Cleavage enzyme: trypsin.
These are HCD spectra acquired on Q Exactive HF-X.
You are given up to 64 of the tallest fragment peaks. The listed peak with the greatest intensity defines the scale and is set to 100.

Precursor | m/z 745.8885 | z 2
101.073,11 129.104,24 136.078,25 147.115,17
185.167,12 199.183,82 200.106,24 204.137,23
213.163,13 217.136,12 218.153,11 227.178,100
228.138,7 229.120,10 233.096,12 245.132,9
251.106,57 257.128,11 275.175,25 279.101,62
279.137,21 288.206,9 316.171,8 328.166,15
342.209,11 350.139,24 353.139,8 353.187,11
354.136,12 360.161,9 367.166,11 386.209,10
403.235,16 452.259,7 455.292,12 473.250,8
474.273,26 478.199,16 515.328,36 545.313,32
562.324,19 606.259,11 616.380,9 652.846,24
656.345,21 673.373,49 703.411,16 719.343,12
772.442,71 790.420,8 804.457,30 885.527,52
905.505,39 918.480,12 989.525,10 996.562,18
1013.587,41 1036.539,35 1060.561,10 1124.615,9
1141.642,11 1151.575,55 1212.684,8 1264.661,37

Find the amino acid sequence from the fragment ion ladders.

The precursor ion at m/z 745.8885 carries charge 2+, so its neutral mass is 1489.762 Da.

y series, C-terminal end first, starting from the mass of water plus a proton (19.018):
y1 147.115: +128.097 = K
y2 204.137: +57.022 = G
y3 275.175: +71.038 = A
y4 403.235: +128.060 = Q
y5 474.273: +71.038 = A
y6 545.313: +71.040 = A
y7 673.373: +128.060 = Q
y8 772.442: +99.069 = V
y9 885.527: +113.085 = L/I
y10 1013.587: +128.060 = Q
y11 1141.642: +128.055 = Q
y12 1212.684: +71.042 = A
Mass difference, last y ion to MH+: 278.09 = possibly D + Y, or M + M(+15.99)

The b series is read from the N-terminus and starts from a proton (1.007):
b2 279.101: +278.094 = possibly D + Y, or F + M, or M + M(+15.99)
b3 350.139: +71.038 = A
b4 478.199: +128.060 = Q
b5 606.259: +128.060 = Q
b6 719.343: +113.084 = L/I

Together the steps give <gap 278.094>AQQLVQAAQAGK, with each open stretch written as its mass. Each L may be isoleucine.

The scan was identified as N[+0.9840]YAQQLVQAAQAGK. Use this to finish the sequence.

The gap of 278.094 is N[+0.9840]Y, calculated 278.090.
Whole peptide: calculated 1489.753 Da, measured 1489.762.

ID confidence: 90%
Fragment annotation: 772.442 [y8] | 279.101 [b2] | 251.106 [a2] | 885.527 [y9] | 673.373 [y7] | 1013.587 [y10] | 545.313 [y6] | 474.273 [y5] | 136.078 [imm(Y)] | 275.175 [y3] | 200.106 [int AQ] | 129.104 [y1-H2O] | 350.139 [b3] | 204.137 [y2] | 656.345 [y7-NH3] | 996.562 [y10-NH3] | 147.115 [y1] | 478.199 [b4] | 403.235 [y4] | 328.166 [int AQQ] | 213.163 [int LV] | 185.167 [int LV-CO] | 719.343 [b6] | 606.259 [b5] | 1141.642 [y11] | 101.073 [imm(Q)] | 257.128 [int QQ] | 386.209 [y4-NH3] | 1124.615 [y11-NH3] | 1212.684 [y12] | 228.138 [int VQ]